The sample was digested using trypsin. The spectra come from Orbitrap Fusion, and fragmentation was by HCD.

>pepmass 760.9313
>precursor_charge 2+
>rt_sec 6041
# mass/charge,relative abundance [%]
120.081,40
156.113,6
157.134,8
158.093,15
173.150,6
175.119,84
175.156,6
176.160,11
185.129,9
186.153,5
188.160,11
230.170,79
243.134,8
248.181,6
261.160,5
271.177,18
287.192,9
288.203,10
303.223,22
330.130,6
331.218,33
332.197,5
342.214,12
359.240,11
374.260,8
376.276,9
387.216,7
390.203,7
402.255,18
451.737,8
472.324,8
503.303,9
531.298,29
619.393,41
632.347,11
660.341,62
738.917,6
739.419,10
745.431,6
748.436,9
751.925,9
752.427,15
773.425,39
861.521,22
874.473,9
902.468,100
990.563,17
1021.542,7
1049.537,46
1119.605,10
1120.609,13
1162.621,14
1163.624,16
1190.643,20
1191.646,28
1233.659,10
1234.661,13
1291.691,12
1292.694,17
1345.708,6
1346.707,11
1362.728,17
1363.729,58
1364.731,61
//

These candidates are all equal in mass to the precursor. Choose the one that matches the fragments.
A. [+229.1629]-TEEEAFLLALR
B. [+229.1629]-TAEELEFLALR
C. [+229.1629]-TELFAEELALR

Result: B, [+229.1629]-TAEELEFLALR.

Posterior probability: 99%
Fragment assignments: 120.081 immonium F | 157.134 internal LA-CO | 158.093 y1-NH3 | 175.119 y1 | 185.129 internal LA | 230.170 whole tag | 243.134 internal EL | 261.160 internal FL | 271.177 y2-NH3 | 288.203 y2 | 303.223 a1 | 330.130 internal AEE | 331.218 b1 | 332.197 internal FLA | 342.214 y3-NH3 | 359.240 y3 | 374.260 a2 | 390.203 internal LEF | 402.255 b2 | 472.324 y4 | 503.303 a3 | 531.298 b3 | 619.393 y5 | 632.347 a4 | 660.341 b4 | 745.431 a5 | 748.436 y6 | 751.925 p-H2O++ | 752.427 p-H2O++ iso1 | 773.425 b5 | 861.521 y7 | 874.473 a6 | 902.468 b6 | 990.563 y8 | 1021.542 a7 | 1049.537 b7 | 1119.605 y9 | 1120.609 y9 iso1 | 1162.621 b8 | 1163.624 b8 iso1 | 1190.643 y10 | 1191.646 y10 iso1 | 1233.659 b9 | 1234.661 b9 iso1